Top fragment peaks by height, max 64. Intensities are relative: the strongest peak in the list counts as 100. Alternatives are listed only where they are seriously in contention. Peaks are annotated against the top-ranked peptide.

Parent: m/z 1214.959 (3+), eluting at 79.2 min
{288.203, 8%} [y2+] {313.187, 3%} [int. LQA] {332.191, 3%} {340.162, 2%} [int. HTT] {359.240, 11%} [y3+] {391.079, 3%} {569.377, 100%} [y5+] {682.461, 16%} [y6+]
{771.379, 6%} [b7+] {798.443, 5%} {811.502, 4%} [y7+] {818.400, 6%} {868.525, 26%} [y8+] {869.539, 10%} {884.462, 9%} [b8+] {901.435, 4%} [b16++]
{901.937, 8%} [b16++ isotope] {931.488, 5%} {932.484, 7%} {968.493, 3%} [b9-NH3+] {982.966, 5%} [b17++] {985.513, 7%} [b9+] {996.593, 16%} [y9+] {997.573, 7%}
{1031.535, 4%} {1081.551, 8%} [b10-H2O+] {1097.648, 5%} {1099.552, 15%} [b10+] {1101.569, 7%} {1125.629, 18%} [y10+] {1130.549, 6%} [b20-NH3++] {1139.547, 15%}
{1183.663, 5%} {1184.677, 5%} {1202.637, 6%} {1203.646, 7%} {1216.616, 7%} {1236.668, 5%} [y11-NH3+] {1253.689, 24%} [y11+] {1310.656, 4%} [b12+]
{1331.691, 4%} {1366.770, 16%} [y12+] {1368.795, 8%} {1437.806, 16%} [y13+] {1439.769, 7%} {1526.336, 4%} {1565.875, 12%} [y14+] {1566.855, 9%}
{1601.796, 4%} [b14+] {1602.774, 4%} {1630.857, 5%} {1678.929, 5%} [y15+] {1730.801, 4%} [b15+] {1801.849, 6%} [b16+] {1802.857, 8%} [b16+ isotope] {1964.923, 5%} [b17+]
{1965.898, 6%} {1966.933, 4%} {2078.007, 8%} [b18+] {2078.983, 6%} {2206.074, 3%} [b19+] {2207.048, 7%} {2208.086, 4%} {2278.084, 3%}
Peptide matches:
- NFAHTTVLTNPNQYEAYLQALQEQGEIPLALR, 99%
Modified residues: none | Formula: C163H252N44O51 | Matched intensity: 69% | Protein: Bifunctional purine biosynthesis protein PurH (purH, P74741) | Species: Synechocystis sp. | Precursor neutral mass: 3641.855 Da | Order not shown by the fragments: N1-V7, P11-N12, Q13-Y14, P28-L29, L31-R32

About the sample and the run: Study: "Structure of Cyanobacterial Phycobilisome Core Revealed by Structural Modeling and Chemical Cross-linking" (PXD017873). Origin (species): Synechocystis sp. PCC 6803 substr. GT-S. Conditions of this sample: treatment: BS3 chemical cross-linking. The protein sample was treated with trypsin for digestion. Instrument of acquisition: Q Exactive HF.